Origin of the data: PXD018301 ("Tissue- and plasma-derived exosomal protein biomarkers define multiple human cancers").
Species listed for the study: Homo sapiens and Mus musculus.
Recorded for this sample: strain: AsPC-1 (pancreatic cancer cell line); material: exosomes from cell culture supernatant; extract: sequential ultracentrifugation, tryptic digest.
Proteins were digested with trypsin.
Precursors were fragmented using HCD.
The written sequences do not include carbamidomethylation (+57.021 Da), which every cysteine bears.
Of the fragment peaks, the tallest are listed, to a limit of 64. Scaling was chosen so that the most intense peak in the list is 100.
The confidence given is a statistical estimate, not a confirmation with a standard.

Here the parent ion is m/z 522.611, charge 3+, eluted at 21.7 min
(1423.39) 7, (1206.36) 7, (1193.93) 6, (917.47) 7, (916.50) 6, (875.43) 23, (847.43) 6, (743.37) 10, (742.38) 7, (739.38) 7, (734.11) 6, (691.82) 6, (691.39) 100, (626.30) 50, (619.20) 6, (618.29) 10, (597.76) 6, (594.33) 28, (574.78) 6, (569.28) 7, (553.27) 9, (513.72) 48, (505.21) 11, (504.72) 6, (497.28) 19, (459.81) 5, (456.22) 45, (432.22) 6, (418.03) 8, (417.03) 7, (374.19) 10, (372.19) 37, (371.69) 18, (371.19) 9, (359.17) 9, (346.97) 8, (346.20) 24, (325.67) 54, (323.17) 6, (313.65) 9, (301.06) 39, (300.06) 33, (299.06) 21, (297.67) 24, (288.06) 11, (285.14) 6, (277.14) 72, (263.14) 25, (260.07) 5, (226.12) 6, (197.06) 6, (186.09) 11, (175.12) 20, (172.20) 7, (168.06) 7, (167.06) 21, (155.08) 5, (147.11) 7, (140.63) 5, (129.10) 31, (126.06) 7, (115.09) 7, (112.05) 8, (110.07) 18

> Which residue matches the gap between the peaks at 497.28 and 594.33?
The spacing comes out at 97.05. That corresponds to proline (P), residue mass 97.05.

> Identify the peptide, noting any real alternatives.
SRDPPPPQPPPPQR (99%)

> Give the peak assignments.
175.12 is y(1), 226.12 is internal PQ, 277.14 is b(5)++, 297.67 is y(5)++, 323.17 is internal PPQ, 325.67 is b(6)++, 346.20 is y(6)++, 359.17 is b(3), 374.19 is b(7)++, 456.22 is b(4), 497.28 is y(4), 553.27 is b(5), 594.33 is y(5), 691.39 is y(6), 875.43 is b(8), 916.50 is y(8)

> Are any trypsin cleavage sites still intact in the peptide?
Count: 1. Location: after R2.

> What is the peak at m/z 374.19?
Peak at m/z 374.19, assigned b(7)++: the first 7 residues (SRDPPPP), charge 2+.

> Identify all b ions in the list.
b3, b4, b5, b6, b7 and b8.

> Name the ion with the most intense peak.
mz=691.39; ion=y(6); description=the last 6 residues (PPPPQR), charge 1+